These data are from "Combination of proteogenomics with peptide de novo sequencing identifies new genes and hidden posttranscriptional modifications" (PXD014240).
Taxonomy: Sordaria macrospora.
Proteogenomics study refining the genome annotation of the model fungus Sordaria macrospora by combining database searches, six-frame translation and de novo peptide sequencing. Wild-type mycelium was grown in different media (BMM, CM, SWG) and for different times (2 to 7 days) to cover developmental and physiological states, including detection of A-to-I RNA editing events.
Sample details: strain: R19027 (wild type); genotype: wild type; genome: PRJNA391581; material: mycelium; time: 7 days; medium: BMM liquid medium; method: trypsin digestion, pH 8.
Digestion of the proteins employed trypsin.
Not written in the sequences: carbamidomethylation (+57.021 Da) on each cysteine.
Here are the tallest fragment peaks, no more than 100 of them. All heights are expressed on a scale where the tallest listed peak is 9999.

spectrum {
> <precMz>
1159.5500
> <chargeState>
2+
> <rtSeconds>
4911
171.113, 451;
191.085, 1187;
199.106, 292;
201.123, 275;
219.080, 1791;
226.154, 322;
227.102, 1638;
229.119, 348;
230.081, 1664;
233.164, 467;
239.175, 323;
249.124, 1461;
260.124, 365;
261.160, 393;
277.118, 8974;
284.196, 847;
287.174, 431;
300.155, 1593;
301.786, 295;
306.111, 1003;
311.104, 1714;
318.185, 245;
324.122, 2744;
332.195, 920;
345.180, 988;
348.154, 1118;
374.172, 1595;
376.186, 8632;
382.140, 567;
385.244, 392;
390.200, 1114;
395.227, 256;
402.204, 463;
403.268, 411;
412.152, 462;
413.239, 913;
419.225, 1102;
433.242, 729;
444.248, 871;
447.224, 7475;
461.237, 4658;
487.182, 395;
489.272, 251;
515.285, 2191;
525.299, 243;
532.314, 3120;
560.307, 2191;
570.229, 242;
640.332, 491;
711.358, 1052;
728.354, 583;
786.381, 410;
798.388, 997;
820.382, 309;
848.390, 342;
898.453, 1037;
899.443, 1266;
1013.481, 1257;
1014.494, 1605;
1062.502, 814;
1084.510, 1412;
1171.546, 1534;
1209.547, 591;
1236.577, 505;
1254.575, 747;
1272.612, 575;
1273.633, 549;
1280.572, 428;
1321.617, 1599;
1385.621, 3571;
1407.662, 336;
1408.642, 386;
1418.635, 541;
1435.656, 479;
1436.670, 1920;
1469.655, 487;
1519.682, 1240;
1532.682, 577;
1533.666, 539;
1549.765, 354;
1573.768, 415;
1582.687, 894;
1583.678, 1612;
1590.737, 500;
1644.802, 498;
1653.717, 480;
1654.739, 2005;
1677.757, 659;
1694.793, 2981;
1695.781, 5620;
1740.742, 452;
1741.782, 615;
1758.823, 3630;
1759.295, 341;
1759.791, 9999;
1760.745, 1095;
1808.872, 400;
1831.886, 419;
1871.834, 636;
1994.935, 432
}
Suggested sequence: FEVALPEFPKEGIDASTYM[Oxidation]AS, fairly confident
Modifications: oxidation on M19
Calculated mass: 2317.0824 Da
Precursor mass error: +1.3 ppm
Explained intensity: 41%
Neutral mass: 2317.085 Da
Residues the ladder does not order: F1-E2, P6-E7, P9-T17, M19-S21
Peak assignments:
249.124,a2
260.124,y3-CH4SO
277.118,b2
284.196,int(VAL)
300.155,int(EVA)
306.111,y3-H2O
324.122,y3
374.172,int(PEF)
376.186,b3
382.140,int(YM[Oxidation]A)
412.152,int(TYM[Oxidation])
413.239,int(EVAL)
419.225,a4
447.224,b4
487.182,y4
525.299,int(PKEGI)
532.314,a5
560.307,b5
640.332,int(PKEGID)
1062.502,b19-H2O++
1321.617,y13-CH4SO
1385.621,y13
1532.682,y14
1694.793,y16-CH4SO